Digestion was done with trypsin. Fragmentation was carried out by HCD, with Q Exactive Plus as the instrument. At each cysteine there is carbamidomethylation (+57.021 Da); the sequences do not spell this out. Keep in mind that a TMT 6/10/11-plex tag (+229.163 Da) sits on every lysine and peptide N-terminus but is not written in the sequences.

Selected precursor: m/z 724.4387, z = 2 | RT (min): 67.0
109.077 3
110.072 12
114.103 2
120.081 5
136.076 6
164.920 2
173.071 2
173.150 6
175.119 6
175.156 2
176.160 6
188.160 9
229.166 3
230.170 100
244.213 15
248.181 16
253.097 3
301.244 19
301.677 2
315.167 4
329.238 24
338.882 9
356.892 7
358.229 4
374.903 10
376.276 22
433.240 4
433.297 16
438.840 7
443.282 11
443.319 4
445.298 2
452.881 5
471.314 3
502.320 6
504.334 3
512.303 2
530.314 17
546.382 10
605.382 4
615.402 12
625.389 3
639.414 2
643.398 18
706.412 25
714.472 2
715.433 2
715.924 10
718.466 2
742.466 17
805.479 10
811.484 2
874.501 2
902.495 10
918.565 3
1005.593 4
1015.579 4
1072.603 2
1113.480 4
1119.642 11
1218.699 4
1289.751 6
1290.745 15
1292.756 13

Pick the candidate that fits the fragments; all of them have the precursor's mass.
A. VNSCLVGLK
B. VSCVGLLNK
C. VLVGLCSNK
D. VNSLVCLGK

Selected: D, VNSLVCLGK. Compare the matched b and y ions: 10 for A, 4 for B, 4 for C and 16 for D.

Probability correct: 99%
Interpreted peaks:
* 230.170 = cleaved tag
* 706.412 = y4
* 329.238 = b1
* 376.276 = y1
* 301.244 = a1
* 643.398 = b4
* 742.466 = b5
* 530.314 = b3
* 433.297 = y2
* 615.402 = a4
* 443.282 = b2
* 1119.642 = y8
* 805.479 = y5
* 546.382 = y3
* 902.495 = b6
* 715.924 = precursor-NH3 2+
* 502.320 = a3
* 1015.579 = b7
* 315.167 = internal-NSL
* 1005.593 = y7
* 918.565 = y6
* 625.389 = b4-H2O
* 714.472 = a5
* 874.501 = a6
* 1072.603 = b8
* 512.303 = b3-H2O
* 715.433 = precursor-H2O 2+